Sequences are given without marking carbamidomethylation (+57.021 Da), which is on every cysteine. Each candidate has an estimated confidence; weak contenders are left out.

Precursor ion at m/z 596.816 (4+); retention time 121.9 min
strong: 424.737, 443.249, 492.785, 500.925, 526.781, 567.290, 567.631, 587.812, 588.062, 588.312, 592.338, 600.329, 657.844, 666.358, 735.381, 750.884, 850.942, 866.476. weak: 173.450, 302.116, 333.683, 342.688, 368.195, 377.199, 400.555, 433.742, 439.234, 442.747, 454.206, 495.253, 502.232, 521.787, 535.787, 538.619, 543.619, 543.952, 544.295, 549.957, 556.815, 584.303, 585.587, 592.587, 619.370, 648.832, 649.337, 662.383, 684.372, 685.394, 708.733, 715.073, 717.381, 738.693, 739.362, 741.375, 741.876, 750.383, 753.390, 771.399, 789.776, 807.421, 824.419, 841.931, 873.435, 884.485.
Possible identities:
#1 EADRLVSLWDSQVEQSRPRL, good, 90%
Modifications: none; Bond coverage: 8 of 19; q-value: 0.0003; Species: Mus musculus; Precursor neutral mass: 2383.235 Da
Peak labels:
302.116 → int. WD
333.683 → b6-H2O 2+
342.688 → b6 2+
377.199 → b7-H2O 2+
400.555 → y10 3+
433.742 → b8-H2O 2+
442.747 → b8 2+
443.249 → y7 2+
454.206 → b4-H2O
492.785 → y8 2+
500.925 → y12 3+
502.232 → int. SLWD
526.781 → b9-H2O 2+
535.787 → b9 2+
538.619 → y13 3+
556.815 → y9 2+
567.290 → b5-H2O
567.631 → y14 3+
600.329 → y10 2+
648.832 → y11-H2O 2+
649.337 → y11-H2O 2+ isotope
657.844 → y11 2+
666.358 → b6-H2O
684.372 → b6
741.375 → b13-H2O 2+
741.876 → b13-H2O 2+ isotope
750.383 → b13 2+
750.884 → y12 2+
753.390 → b7-H2O
771.399 → b7
807.421 → y13 2+
841.931 → y14-H2O 2+
850.942 → y14 2+
866.476 → b8-H2O
884.485 → b8

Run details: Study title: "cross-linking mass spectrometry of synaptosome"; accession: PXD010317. Taxon: Mus musculus. Conditions of this sample: run type: fraction series; strain: C57BL/6; material: cerebellum; extract: synaptosome fraction; treatment: DSSO cross-linking; fraction: SCX fraction 19. Peptides were generated by digestion with trypsin. Fragmentation: CID; instrument: LTQ Orbitrap Elite.